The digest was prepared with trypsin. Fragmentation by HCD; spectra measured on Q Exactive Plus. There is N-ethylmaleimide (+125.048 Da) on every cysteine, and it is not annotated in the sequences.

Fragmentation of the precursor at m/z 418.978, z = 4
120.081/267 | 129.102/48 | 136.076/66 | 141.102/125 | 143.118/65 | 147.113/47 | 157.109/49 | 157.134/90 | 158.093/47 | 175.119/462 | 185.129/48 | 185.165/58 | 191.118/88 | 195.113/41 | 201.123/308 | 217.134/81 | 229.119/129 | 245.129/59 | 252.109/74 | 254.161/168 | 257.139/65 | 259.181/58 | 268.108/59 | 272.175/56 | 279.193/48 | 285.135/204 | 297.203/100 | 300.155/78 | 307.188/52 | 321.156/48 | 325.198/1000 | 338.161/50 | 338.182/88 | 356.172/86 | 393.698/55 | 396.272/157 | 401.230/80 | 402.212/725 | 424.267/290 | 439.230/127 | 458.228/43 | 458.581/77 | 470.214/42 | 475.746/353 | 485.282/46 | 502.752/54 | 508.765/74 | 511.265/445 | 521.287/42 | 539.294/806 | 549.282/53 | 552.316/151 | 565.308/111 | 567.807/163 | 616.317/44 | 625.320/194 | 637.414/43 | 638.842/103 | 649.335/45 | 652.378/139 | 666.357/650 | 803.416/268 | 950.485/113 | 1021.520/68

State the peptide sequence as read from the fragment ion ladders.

At charge 4+, a precursor m/z of 418.978 gives a neutral mass of 1671.883 Da.

In the y series, reading runs from the C-terminus and begins at water plus a proton (19.018):
y1 175.119: +156.101 = R
y2 338.182: +163.063 = Y
y3 439.230: +101.048 = T
y4 552.316: +113.086 = L/I
y5 666.357: +114.041 = N
y6 803.416: +137.059 = H
y7 950.485: +147.069 = F
y8 1021.520: +71.035 = A
Step from the final y ion to the whole peptide (MH+): 651.37 = residues not identified by this step

b ladder (N-terminus first), start = proton (1.007):
b2 254.161: +253.154 = possibly P + R
b3 325.198: +71.037 = A
b4 424.267: +99.069 = V
b5 539.294: +115.027 = D
b6 652.378: +113.084 = L/I

Together the steps give [gap 253.154]AVDLAFHNLTYR, with each open stretch written as its mass. Mass does not tell L from I, so L stands for either.

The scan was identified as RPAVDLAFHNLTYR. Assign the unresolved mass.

RP accounts for the 253.154 gap (calc. 253.154).
Total: 1671.885 Da calculated, 1671.883 Da from the precursor.

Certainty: 0.99
Annotation:
m/z 175.12: y1
m/z 338.18: y2
m/z 439.23: y3
m/z 552.32: y4
m/z 666.36: y5
m/z 803.42: y6
m/z 402.21: y6^2
m/z 950.49: y7
m/z 475.75: y7^2
m/z 1021.52: y8
m/z 511.27: y8^2
m/z 567.81: y9^2
m/z 625.32: y10^2
m/z 254.16: b2
m/z 325.20: b3
m/z 424.27: b4
m/z 539.29: b5
m/z 652.38: b6
m/z 157.11: y1-18
m/z 158.09: y1-17
m/z 321.16: y2-17
m/z 649.34: y5-17
m/z 393.70: y6-17^2
m/z 502.75: y8-17^2
m/z 616.32: y10-18^2
m/z 307.19: b3-18
m/z 521.29: b5-18
m/z 297.20: a3
m/z 396.27: a4
m/z 157.13: LA-28 internal
m/z 185.13: LA internal
m/z 201.12: DL-28 internal
m/z 229.12: DL internal
m/z 252.11: HN internal
m/z 257.14: FH-28 internal
m/z 285.14: FH internal
m/z 300.16: DLA internal
m/z 356.17: AFH internal
m/z 470.21: AFHN internal
m/z 120.08: Imm-F
m/z 136.08: Imm-Y